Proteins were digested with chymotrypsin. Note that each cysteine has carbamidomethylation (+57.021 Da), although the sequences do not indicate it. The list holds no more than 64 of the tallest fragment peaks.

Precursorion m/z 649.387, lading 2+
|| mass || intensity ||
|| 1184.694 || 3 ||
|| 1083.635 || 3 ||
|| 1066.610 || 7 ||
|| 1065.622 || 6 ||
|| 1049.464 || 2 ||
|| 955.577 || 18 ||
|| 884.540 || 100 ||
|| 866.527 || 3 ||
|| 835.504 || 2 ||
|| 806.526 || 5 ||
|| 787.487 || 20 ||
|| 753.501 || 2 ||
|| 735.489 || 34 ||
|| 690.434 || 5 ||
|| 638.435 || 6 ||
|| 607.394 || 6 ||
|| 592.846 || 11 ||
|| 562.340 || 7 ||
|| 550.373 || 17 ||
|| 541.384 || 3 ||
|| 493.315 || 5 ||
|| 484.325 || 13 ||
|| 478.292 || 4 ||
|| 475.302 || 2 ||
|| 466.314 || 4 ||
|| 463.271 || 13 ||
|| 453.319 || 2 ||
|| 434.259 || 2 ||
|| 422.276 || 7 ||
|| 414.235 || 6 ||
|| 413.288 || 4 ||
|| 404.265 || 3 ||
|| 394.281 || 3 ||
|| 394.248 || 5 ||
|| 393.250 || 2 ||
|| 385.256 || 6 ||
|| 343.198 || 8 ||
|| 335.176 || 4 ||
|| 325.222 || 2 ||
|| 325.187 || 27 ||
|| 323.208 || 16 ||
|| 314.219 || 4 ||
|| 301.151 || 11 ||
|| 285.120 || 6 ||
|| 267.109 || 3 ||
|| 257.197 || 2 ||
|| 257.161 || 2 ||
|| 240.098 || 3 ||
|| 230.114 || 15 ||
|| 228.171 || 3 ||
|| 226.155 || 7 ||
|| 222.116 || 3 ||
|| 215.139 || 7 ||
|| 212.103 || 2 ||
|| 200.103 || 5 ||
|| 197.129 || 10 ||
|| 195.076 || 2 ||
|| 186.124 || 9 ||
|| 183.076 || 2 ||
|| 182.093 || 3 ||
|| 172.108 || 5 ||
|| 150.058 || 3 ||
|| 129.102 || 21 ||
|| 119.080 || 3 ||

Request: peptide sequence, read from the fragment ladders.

Precursor m/z = 649.387, charge = 2+, neutral mass = 1296.759 Da.

y ladder, read from the C-terminal end, beginning with water plus a proton (19.018):
y1 150.058: +131.040 = M
y3 335.176: +185.118 = a mass that would fit G + K
y4 463.271: +128.095 = K
y5 562.340: +99.069 = V
y6 690.434: +128.094 = K
y7 787.487: +97.053 = P
y8 884.540: +97.053 = P
y9 955.577: +71.037 = A
y10 1083.635: +128.058 = Q
y11 1184.694: +101.059 = T
Beyond the last y ion, up to the whole peptide (MH+): 113.07 = L/I

Reading from the N-terminal end, the b series starts at a proton (1.007):
b2 215.139: +214.132 = a mass that would fit L/I + T
b3 343.198: +128.059 = Q
b4 414.235: +71.037 = A
b(n) 835.504: +421.269 = an unassigned stretch

Putting the steps together: LTQAPPKVK[185.118 Da]M. This is not a full sequence. I and L are not distinguished.

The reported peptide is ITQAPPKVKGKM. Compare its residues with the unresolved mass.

185.118 = GK (calculated 185.116)
The whole peptide comes to 1296.759 Da, against 1296.759 measured.

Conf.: very high
Peak identities:
y1	150.058
y3	335.176
y4	463.271
y5	562.340
y6	690.434
y7	787.487
y7(2+)	394.248
y8	884.540
y9	955.577
y9(2+)	478.292
y10	1083.635
y11	1184.694
y11(2+)	592.846
b2	215.139
b3	343.198
b4	414.235
b8	835.504
y8-17(2+)	434.259
y10-17	1066.610
b2-18	197.129
b3-18	325.187
QA-28 internal	172.108
KG internal	186.124
QA internal	200.103
TQ-18 internal	212.103
PK internal	226.155
KV internal	228.171
TQ internal	230.114
TQA internal	301.151
KGK internal	314.219
PPK internal	323.208
PKV internal	325.222
KVKG internal	413.288
PPKV internal	422.276
PKVK internal	453.319
PPKVK internal	550.373
PPKVKG internal	607.394
PKVKGK internal	638.435